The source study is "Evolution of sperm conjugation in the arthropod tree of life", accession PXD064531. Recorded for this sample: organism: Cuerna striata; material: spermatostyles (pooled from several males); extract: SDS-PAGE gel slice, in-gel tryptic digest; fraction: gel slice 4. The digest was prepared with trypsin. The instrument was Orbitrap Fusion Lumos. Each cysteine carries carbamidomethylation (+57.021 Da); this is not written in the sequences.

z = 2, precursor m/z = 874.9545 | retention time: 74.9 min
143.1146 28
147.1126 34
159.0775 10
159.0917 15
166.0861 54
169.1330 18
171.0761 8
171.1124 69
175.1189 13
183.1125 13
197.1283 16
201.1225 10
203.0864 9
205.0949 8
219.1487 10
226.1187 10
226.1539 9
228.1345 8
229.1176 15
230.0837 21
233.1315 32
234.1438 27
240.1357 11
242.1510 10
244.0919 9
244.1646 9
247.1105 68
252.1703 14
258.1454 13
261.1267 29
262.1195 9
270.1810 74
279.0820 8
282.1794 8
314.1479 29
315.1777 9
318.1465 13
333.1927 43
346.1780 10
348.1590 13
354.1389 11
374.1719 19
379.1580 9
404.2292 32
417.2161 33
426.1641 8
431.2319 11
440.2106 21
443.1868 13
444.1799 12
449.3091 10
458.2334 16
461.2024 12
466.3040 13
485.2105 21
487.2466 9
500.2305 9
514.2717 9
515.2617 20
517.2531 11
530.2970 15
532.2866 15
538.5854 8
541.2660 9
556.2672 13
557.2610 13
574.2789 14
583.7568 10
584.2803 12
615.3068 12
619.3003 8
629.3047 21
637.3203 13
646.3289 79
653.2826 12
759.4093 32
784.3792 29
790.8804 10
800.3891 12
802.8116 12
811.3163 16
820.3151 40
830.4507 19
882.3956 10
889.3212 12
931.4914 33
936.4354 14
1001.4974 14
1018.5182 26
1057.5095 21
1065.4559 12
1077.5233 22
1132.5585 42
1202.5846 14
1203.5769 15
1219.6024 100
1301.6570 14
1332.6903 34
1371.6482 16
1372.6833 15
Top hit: AVVM[Oxidation]LSNSTAINQAWK
Assignment confidence: very high, 99%
Other contenders: none
Modified residues: oxidation on M4
Formula: C76H125N21O24S
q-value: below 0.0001
Precursor neutral mass: 1747.894 Da
Residues whose order the peaks leave open: A1-V2, S6-S8
Fragment assignments:
y1 147.11
imm W 159.09
b2 171.11
int LS-H2O 183.11
int LS 201.12
int IN 228.13
int M[Oxidation]L-CO 233.13
int VM[Oxidation] 247.11
b3-H2O 252.17
int M[Oxidation]L 261.13
b3 270.18
int NQA 314.15
y2 333.19
int VVM[Oxidation] 346.18
int M[Oxidation]LS 348.16
y3 404.23
b4 417.22
b5-CH4SO 466.30
y4-NH3 515.26
b5 530.30
y4 532.29
y5-NH3 629.30
y5 646.33
y6 759.41
b8-H2O 800.39
y7 830.45
y8 931.49
y9-NH3 1001.50
y11-NH3 1202.58
y11 1219.60
y12 1332.69